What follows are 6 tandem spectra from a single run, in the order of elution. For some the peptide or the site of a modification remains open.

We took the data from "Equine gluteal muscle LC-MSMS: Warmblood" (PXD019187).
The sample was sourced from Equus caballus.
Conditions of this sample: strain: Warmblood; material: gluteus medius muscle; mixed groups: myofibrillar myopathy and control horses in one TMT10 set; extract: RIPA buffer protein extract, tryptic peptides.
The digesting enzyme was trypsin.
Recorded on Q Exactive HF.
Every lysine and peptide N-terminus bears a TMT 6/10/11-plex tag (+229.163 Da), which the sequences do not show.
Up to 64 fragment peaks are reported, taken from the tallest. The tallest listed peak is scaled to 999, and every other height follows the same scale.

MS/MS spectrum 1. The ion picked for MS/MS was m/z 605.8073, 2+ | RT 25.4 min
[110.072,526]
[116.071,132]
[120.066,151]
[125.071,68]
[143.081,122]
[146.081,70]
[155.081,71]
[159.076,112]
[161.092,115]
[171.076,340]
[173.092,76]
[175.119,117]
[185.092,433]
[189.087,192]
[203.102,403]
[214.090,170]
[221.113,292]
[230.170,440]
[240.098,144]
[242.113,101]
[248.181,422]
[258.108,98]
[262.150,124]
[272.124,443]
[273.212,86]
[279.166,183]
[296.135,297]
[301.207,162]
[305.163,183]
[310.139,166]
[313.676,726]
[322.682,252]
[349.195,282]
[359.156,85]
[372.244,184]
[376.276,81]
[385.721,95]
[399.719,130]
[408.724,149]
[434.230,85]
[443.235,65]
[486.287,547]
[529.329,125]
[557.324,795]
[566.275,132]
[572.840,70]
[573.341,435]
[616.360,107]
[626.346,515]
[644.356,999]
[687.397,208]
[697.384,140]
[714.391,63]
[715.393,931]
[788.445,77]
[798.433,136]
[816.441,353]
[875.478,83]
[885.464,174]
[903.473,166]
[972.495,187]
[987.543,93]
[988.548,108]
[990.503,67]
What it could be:
  AANASATSSTT 99%
Molecular formula: C45[13C]4H84N13[15N]O21
Intensity explained: 55%
Source protein: E3 ubiquitin-protein ligase RNF123 (RNF123, F6TXP6)
Position in protein: 1328-1338
Labelled peaks:
[110.072,526] [none]
[116.071,132] [none]
[120.066,151] [y1]
[125.071,68] [none]
[143.081,122] [none]
[146.081,70] [none]
[155.081,71] [int AT-H2O]
[159.076,112] [int AS]
[161.092,115] [int TS-CO]
[171.076,340] [int TS-H2O]
[173.092,76] [int AT]
[175.119,117] [none]
[185.092,433] [none]
[189.087,192] [int TS]
[203.102,403] [y2-H2O]
[214.090,170] [none]
[221.113,292] [y2]
[230.170,440] [cleaved tag]
[240.098,144] [none]
[242.113,101] [none]
[248.181,422] [none]
[258.108,98] [none]
[262.150,124] [none]
[272.124,443] [none]
[273.212,86] [a1]
[279.166,183] [none]
[296.135,297] [none]
[301.207,162] [b1]
[305.163,183] [none]
[310.139,166] [none]
[313.676,726] [none]
[322.682,252] [none]
[349.195,282] [none]
[359.156,85] [none]
[372.244,184] [b2]
[376.276,81] [none]
[385.721,95] [none]
[399.719,130] [none]
[408.724,149] [none]
[434.230,85] [none]
[443.235,65] [none]
[486.287,547] [b3]
[529.329,125] [a4]
[557.324,795] [b4]
[566.275,132] [none]
[572.840,70] [none]
[573.341,435] [none]
[616.360,107] [a5]
[626.346,515] [b5-H2O]
[644.356,999] [b5]
[687.397,208] [a6]
[697.384,140] [b6-H2O]
[714.391,63] [none]
[715.393,931] [b6]
[788.445,77] [a7]
[798.433,136] [b7-H2O]
[816.441,353] [b7]
[875.478,83] [a8]
[885.464,174] [b8-H2O]
[903.473,166] [b8]
[972.495,187] [b9-H2O]
[987.543,93] [none]
[988.548,108] [none]
[990.503,67] [b9]

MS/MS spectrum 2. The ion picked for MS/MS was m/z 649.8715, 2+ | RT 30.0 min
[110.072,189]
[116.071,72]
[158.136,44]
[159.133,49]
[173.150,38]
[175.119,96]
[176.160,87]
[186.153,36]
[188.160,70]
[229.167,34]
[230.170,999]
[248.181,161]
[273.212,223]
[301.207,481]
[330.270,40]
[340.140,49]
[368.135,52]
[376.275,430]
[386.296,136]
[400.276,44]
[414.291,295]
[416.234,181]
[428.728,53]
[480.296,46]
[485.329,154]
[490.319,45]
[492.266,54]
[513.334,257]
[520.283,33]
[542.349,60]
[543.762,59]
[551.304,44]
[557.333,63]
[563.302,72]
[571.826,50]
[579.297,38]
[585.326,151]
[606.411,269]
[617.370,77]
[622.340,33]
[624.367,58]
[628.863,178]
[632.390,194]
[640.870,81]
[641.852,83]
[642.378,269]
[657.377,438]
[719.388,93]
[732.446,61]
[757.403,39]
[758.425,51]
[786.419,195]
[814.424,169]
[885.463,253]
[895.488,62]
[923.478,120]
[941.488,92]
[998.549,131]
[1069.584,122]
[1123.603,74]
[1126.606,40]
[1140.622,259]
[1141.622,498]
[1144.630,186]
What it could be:
  AIAGDEHK 99%
Molecular formula: C51[13C]8H97N13[15N]2O17
Intensity explained: 56%
Labelled peaks:
[110.072,189] [imm H]
[116.071,72] [none]
[158.136,44] [none]
[159.133,49] [none]
[173.150,38] [none]
[175.119,96] [none]
[176.160,87] [none]
[186.153,36] [none]
[188.160,70] [none]
[229.167,34] [none]
[230.170,999] [cleaved tag]
[248.181,161] [none]
[273.212,223] [a1]
[301.207,481] [b1]
[330.270,40] [none]
[340.140,49] [none]
[368.135,52] [none]
[376.275,430] [y1]
[386.296,136] [a2]
[400.276,44] [none]
[414.291,295] [b2]
[416.234,181] [none]
[428.728,53] [none]
[480.296,46] [none]
[485.329,154] [b3]
[490.319,45] [none]
[492.266,54] [none]
[513.334,257] [y2]
[520.283,33] [none]
[542.349,60] [b4]
[543.762,59] [none]
[551.304,44] [none]
[557.333,63] [none]
[563.302,72] [none]
[571.826,50] [none]
[579.297,38] [none]
[585.326,151] [none]
[606.411,269] [none]
[617.370,77] [none]
[622.340,33] [none]
[624.367,58] [y3-H2O]
[628.863,178] [none]
[632.390,194] [none]
[640.870,81] [precursor-H2O++]
[641.852,83] [none]
[642.378,269] [y3]
[657.377,438] [b5]
[719.388,93] [none]
[732.446,61] [none]
[757.403,39] [y4]
[758.425,51] [a6]
[786.419,195] [b6]
[814.424,169] [y5]
[885.463,253] [y6]
[895.488,62] [a7]
[923.478,120] [b7]
[941.488,92] [none]
[998.549,131] [y7]
[1069.584,122] [none]
[1123.603,74] [none]
[1126.606,40] [none]
[1140.622,259] [none]
[1141.622,498] [none]
[1144.630,186] [none]

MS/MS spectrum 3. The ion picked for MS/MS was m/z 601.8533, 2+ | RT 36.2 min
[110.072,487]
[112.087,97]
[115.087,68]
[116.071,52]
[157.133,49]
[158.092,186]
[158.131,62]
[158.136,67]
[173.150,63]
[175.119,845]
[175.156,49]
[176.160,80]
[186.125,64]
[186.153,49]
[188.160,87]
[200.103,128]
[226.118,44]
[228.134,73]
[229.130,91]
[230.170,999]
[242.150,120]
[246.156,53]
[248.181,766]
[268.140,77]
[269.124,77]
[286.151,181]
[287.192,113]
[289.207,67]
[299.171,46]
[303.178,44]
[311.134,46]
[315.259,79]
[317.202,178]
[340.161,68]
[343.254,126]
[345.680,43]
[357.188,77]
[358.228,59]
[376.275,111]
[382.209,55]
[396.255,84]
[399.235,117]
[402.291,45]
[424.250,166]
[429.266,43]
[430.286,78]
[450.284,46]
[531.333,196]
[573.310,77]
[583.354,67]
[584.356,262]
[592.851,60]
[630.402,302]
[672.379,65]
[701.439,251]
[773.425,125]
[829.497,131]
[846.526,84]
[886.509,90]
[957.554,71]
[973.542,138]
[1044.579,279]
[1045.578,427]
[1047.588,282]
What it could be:
  SLTVAQQAR 99%
Molecular formula: C48[13C]4H92N15[15N]O16
Intensity explained: 43%
Source protein: Myotubularin-related protein 9 (MTMR9, F7CCR9)
Position in protein: 238-246
Labelled peaks:
[110.072,487] [none]
[112.087,97] [imm R-NH3]
[115.087,68] [none]
[116.071,52] [none]
[157.133,49] [none]
[158.092,186] [y1-NH3]
[158.131,62] [none]
[158.136,67] [none]
[173.150,63] [none]
[175.119,845] [y1]
[175.156,49] [none]
[176.160,80] [none]
[186.125,64] [none]
[186.153,49] [none]
[188.160,87] [none]
[200.103,128] [none]
[226.118,44] [none]
[228.134,73] [none]
[229.130,91] [y2-NH3]
[230.170,999] [cleaved tag]
[242.150,120] [none]
[246.156,53] [y2]
[248.181,766] [none]
[268.140,77] [none]
[269.124,77] [none]
[286.151,181] [none]
[287.192,113] [none]
[289.207,67] [a1]
[299.171,46] [int VAQ]
[303.178,44] [none]
[311.134,46] [none]
[315.259,79] [none]
[317.202,178] [b1]
[340.161,68] [none]
[343.254,126] [none]
[345.680,43] [none]
[357.188,77] [y3-NH3]
[358.228,59] [none]
[376.275,111] [none]
[382.209,55] [none]
[396.255,84] [none]
[399.235,117] [none]
[402.291,45] [a2]
[424.250,166] [none]
[429.266,43] [none]
[430.286,78] [b2]
[450.284,46] [none]
[531.333,196] [b3]
[573.310,77] [y5]
[583.354,67] [none]
[584.356,262] [none]
[592.851,60] [precursor-H2O++]
[630.402,302] [b4]
[672.379,65] [y6]
[701.439,251] [b5]
[773.425,125] [y7]
[829.497,131] [b6]
[846.526,84] [none]
[886.509,90] [y8]
[957.554,71] [b7]
[973.542,138] [none]
[1044.579,279] [none]
[1045.578,427] [none]
[1047.588,282] [none]

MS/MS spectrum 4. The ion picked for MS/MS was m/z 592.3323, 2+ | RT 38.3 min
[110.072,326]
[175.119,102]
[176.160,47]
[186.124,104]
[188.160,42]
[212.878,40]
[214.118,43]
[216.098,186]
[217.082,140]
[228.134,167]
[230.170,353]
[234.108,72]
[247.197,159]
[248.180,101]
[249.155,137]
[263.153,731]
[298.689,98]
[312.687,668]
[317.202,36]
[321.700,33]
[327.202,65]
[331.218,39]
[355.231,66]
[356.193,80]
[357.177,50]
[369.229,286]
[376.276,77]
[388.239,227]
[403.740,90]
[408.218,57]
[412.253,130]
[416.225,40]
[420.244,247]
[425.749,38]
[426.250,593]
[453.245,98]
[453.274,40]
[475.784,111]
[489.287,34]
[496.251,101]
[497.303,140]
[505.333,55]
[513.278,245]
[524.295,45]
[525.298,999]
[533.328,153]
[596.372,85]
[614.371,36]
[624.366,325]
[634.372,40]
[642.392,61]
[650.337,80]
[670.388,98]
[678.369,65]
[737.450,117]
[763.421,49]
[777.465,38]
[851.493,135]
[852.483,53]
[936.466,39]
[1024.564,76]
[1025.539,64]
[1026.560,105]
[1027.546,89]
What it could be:
  EPGGTHK 50%
Labelled peaks:
[110.072,326] [imm H]
[175.119,102] [none]
[176.160,47] [none]
[186.124,104] [none]
[188.160,42] [none]
[212.878,40] [none]
[214.118,43] [none]
[216.098,186] [none]
[217.082,140] [none]
[228.134,167] [none]
[230.170,353] [cleaved tag]
[234.108,72] [none]
[247.197,159] [none]
[248.180,101] [none]
[249.155,137] [none]
[263.153,731] [none]
[298.689,98] [none]
[312.687,668] [none]
[317.202,36] [none]
[321.700,33] [none]
[327.202,65] [y4-H2O++]
[331.218,39] [a1]
[355.231,66] [none]
[356.193,80] [y5-NH3++]
[357.177,50] [none]
[369.229,286] [none]
[376.276,77] [y1]
[388.239,227] [none]
[403.740,90] [none]
[408.218,57] [none]
[412.253,130] [none]
[416.225,40] [none]
[420.244,247] [none]
[425.749,38] [none]
[426.250,593] [none]
[453.245,98] [none]
[453.274,40] [none]
[475.784,111] [none]
[489.287,34] [none]
[496.251,101] [none]
[497.303,140] [none]
[505.333,55] [none]
[513.278,245] [b3]
[524.295,45] [none]
[525.298,999] [none]
[533.328,153] [none]
[596.372,85] [y3-H2O]
[614.371,36] [y3]
[624.366,325] [none]
[634.372,40] [none]
[642.392,61] [none]
[650.337,80] [none]
[670.388,98] [none]
[678.369,65] [none]
[737.450,117] [none]
[763.421,49] [none]
[777.465,38] [none]
[851.493,135] [none]
[852.483,53] [none]
[936.466,39] [none]
[1024.564,76] [none]
[1025.539,64] [none]
[1026.560,105] [none]
[1027.546,89] [none]

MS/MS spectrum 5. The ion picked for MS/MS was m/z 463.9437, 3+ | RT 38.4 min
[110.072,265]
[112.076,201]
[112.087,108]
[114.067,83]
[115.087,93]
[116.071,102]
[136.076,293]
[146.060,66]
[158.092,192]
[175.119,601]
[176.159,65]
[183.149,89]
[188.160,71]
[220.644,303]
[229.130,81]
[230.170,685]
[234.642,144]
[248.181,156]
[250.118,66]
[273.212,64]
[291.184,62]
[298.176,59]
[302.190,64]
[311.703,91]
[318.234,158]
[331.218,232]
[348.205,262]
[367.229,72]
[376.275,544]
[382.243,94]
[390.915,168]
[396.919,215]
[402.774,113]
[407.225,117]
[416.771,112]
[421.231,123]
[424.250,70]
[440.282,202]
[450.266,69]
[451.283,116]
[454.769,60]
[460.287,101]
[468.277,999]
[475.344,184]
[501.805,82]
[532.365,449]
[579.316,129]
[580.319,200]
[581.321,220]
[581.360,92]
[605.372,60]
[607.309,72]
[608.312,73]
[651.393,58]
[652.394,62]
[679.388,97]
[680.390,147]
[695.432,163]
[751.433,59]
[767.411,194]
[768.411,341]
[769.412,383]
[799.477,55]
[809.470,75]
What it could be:
  HAGSLLNHRR 70%
Labelled peaks:
[110.072,265] [imm H]
[112.076,201] [none]
[112.087,108] [imm R-NH3]
[114.067,83] [none]
[115.087,93] [none]
[116.071,102] [none]
[136.076,293] [none]
[146.060,66] [none]
[158.092,192] [y1-NH3]
[175.119,601] [y1]
[176.159,65] [none]
[183.149,89] [none]
[188.160,71] [none]
[220.644,303] [none]
[229.130,81] [none]
[230.170,685] [cleaved tag]
[234.642,144] [y3++]
[248.181,156] [none]
[250.118,66] [none]
[273.212,64] [none]
[291.184,62] [none]
[298.176,59] [none]
[302.190,64] [none]
[311.703,91] [none]
[318.234,158] [none]
[331.218,232] [y2]
[348.205,262] [b5++]
[367.229,72] [b1]
[376.275,544] [none]
[382.243,94] [none]
[390.915,168] [none]
[396.919,215] [none]
[402.774,113] [none]
[407.225,117] [none]
[416.771,112] [none]
[421.231,123] [none]
[424.250,70] [none]
[440.282,202] [none]
[450.266,69] [y3-H2O]
[451.283,116] [none]
[454.769,60] [none]
[460.287,101] [none]
[468.277,999] [y3]
[475.344,184] [none]
[501.805,82] [none]
[532.365,449] [none]
[579.316,129] [none]
[580.319,200] [none]
[581.321,220] [none]
[581.360,92] [none]
[605.372,60] [none]
[607.309,72] [none]
[608.312,73] [none]
[651.393,58] [none]
[652.394,62] [none]
[679.388,97] [none]
[680.390,147] [none]
[695.432,163] [none]
[751.433,59] [none]
[767.411,194] [none]
[768.411,341] [none]
[769.412,383] [none]
[799.477,55] [none]
[809.470,75] [none]

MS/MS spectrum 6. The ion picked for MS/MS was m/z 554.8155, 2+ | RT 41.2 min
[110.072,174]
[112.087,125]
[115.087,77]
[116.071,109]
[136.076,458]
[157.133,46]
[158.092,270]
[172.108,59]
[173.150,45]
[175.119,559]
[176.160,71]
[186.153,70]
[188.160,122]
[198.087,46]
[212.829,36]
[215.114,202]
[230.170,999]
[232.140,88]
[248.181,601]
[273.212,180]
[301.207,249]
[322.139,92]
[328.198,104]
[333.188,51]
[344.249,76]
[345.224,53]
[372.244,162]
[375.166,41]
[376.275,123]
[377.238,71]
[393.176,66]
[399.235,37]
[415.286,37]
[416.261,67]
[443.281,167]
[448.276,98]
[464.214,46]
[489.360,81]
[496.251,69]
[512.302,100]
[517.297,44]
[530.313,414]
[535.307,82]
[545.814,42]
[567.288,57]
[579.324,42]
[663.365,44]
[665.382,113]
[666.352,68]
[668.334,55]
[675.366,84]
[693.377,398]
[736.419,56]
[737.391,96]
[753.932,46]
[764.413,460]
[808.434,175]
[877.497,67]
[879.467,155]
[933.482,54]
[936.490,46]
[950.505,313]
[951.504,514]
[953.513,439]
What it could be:
  AAASYALGR 99%
Molecular formula: C46[13C]4H82N13[15N]O14
Intensity explained: 61%
Source protein: Cullin associated and neddylation dissociated 2 (putative) (CAND2, A0A3Q2HDN1)
Position in protein: 879-887
Labelled peaks:
[110.072,174] [none]
[112.087,125] [imm R-NH3]
[115.087,77] [none]
[116.071,109] [none]
[136.076,458] [imm Y]
[157.133,46] [none]
[158.092,270] [y1-NH3]
[172.108,59] [none]
[173.150,45] [none]
[175.119,559] [y1]
[176.160,71] [none]
[186.153,70] [none]
[188.160,122] [none]
[198.087,46] [none]
[212.829,36] [none]
[215.114,202] [y2-NH3]
[230.170,999] [cleaved tag]
[232.140,88] [y2]
[248.181,601] [none]
[273.212,180] [a1]
[301.207,249] [b1]
[322.139,92] [int ASY]
[328.198,104] [y3-NH3]
[333.188,51] [none]
[344.249,76] [a2]
[345.224,53] [y3]
[372.244,162] [b2]
[375.166,41] [none]
[376.275,123] [none]
[377.238,71] [none]
[393.176,66] [int AASY]
[399.235,37] [y4-NH3]
[415.286,37] [a3]
[416.261,67] [y4]
[443.281,167] [b3]
[448.276,98] [none]
[464.214,46] [none]
[489.360,81] [none]
[496.251,69] [none]
[512.302,100] [b4-H2O]
[517.297,44] [none]
[530.313,414] [b4]
[535.307,82] [none]
[545.814,42] [precursor-H2O++]
[567.288,57] [none]
[579.324,42] [y5]
[663.365,44] [none]
[665.382,113] [a5]
[666.352,68] [y6]
[668.334,55] [none]
[675.366,84] [b5-H2O]
[693.377,398] [b5]
[736.419,56] [a6]
[737.391,96] [y7]
[753.932,46] [none]
[764.413,460] [b6]
[808.434,175] [y8]
[877.497,67] [b7]
[879.467,155] [none]
[933.482,54] [none]
[936.490,46] [none]
[950.505,313] [none]
[951.504,514] [none]
[953.513,439] [none]